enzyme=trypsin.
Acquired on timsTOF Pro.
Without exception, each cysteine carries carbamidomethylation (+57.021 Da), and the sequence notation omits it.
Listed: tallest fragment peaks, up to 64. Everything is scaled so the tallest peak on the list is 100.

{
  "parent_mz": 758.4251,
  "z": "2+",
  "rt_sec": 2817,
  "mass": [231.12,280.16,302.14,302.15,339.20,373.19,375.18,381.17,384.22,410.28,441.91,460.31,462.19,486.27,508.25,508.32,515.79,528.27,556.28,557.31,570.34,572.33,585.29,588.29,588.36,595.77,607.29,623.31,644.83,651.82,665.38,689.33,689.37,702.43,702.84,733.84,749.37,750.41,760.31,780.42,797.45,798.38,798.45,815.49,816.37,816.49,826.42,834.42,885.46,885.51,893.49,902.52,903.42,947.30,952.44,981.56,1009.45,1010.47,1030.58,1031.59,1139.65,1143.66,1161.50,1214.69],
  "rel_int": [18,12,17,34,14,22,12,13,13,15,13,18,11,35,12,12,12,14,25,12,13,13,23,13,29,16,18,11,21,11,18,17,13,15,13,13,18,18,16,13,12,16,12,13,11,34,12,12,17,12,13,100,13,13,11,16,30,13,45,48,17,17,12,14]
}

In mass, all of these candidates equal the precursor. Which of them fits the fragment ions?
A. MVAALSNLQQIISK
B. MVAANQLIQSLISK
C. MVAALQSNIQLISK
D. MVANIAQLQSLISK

The peptide is MVAALQSNIQLISK (C). Matches (b and y ions) = 9 for A, 6 for B, 11 for C and 3 for D.

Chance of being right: 99%
Fragment ions: 231.12 b2+, 302.15 b3+, 373.19 b4+, 384.22 int. AALQ, 460.31 y4+, 486.27 b5+, 515.79 y9++, 572.33 y10++, 588.36 y5+, 798.38 b8-NH3+, 798.45 y7-NH3+, 815.49 y7+, 885.51 y8-NH3+, 902.52 y8+, 1030.58 y9+, 1031.59 y9+ isotope, 1143.66 y10+, 1214.69 y11+